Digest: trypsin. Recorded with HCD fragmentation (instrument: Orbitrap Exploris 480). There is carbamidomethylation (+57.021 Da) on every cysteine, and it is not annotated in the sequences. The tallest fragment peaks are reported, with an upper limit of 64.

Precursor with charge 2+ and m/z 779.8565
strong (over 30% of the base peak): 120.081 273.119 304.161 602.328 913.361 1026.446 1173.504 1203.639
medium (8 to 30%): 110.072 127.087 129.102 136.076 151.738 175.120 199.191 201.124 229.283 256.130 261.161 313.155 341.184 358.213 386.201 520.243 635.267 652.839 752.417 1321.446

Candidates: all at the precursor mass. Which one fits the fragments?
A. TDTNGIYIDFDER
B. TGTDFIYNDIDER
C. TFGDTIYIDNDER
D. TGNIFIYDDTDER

D (TGNIFIYDDTDER).

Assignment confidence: almost certain, 99%
Explained peaks: 120.081 (imm(F)); 136.076 (imm(Y)); 175.120 (y1); 261.161 (int(IF)); 273.119 (b3); 304.161 (y2); 358.213 (a4); 386.201 (b4); 520.243 (y4); 635.267 (y5); 913.361 (y7); 1026.446 (y8); 1173.504 (y9)